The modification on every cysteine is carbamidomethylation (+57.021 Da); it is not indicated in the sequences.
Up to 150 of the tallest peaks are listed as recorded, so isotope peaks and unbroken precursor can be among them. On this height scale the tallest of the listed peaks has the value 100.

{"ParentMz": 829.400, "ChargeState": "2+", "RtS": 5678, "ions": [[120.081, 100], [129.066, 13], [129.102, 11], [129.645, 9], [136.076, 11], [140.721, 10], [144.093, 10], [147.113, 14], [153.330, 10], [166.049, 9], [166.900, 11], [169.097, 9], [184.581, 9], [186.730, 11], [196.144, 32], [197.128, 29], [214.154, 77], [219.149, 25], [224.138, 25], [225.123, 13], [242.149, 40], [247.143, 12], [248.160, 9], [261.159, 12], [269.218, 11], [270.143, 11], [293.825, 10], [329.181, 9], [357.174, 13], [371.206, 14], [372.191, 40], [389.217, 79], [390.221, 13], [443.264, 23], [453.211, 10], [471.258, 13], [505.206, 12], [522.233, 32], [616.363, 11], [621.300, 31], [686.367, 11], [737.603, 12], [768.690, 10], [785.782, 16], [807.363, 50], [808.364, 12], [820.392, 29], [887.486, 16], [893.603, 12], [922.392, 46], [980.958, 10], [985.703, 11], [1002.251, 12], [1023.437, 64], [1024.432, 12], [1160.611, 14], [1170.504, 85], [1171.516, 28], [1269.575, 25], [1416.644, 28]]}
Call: QLFVFTDGEVCNTK - 99%
Modifications: only the fixed ones
Formula: C73H112N18O24S
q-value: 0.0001
Protein's organism: Sparus aurata
Precursor neutral mass: 1656.785 Da
Interpreted peaks: y1 = 147.11 | y2 = 248.16 | y4 = 522.23 | y5 = 621.30 | y7 = 807.36 | y8 = 922.39 | y9 = 1023.44 | y10 = 1170.50 | y11 = 1269.58 | y12 = 1416.64 | b2 = 242.15 | b3 = 389.22 | y1-H2O = 129.10 | y4-NH3 = 505.21 | b2-H2O = 224.14 | b2-NH3 = 225.12 | b3-H2O = 371.21 | b3-NH3 = 372.19 | b4-NH3 = 471.26 | a2 = 214.15 | precursor-H2O 2+ = 820.39 | FV-CO internal = 219.15 | FV internal = 247.14 | LF internal = 261.16 | imm. F = 120.08 | b3 13C = 390.22 | y7 13C = 808.36 | y10 13C = 1171.52

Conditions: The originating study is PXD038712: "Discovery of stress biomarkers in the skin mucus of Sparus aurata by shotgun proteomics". The sample comes from Sparus aurata. Sample details: material: skin mucus; treatment: hypoxia. Proteins were cut into peptides with trypsin. Data were collected on Q Exactive.